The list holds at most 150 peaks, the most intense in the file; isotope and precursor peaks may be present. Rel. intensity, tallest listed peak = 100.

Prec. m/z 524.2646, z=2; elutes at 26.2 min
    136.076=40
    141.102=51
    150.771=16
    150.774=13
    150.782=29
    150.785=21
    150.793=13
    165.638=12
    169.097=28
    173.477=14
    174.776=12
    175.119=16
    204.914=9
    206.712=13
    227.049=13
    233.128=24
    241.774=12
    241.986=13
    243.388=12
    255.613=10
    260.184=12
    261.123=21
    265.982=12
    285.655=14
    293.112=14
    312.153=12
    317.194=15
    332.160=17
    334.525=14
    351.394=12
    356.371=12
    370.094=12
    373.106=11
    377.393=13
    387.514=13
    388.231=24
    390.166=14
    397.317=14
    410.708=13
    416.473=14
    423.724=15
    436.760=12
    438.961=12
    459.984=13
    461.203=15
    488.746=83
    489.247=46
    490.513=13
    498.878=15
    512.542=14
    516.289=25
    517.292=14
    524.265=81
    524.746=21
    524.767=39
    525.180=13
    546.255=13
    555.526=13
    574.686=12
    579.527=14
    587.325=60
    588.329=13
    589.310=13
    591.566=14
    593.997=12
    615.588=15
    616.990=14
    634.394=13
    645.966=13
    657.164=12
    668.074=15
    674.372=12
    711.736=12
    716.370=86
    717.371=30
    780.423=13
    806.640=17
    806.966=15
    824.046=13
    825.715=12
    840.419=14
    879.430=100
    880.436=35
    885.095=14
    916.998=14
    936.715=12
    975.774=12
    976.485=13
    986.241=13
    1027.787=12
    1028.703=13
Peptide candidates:
- APYEAQAAAR (confidence 99%)
Calculated monoisotopic mass: 1046.5145 Da; Error: +0.1 ppm; Intensity explained: 48%; Cleavages seen: 8 of 9; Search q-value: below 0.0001; Protein: HMG box domain-containing protein (CHLRE_16g672300v5, A8J3F0); Residues: 109-118; Taxon: Chlamydomonas reinhardtii; Residues whose order the peaks leave open: none
Explained peaks: y(1) = 175.119, y(3) = 317.194, y(4) = 388.231, y(5) = 516.289, y(6) = 587.325, y(7) = 716.370, y(8) = 879.430, y(9) = 976.485, y(9)++ = 488.746, b(2) = 169.097, b(3) = 332.160, b(4) = 461.203, y(6)-NH3++ = 285.655, a(2) = 141.102, parent++ = 524.265, internal PYE = 390.166, imm Y = 136.076, y(9)++ M+1 = 489.247, y(5) M+1 = 517.292, parent++ M+1 = 524.767, y(6) M+1 = 588.329, y(7) M+1 = 717.371, y(8) M+1 = 880.436

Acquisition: Derived from Chlamydomonas reinhardtii. Recorded for this sample: material: soluble secretome of mating gametes; extract: SDS-PAGE gel slice, tryptic digest. Protein cleavage by trypsin. Source instrument: Orbitrap Fusion.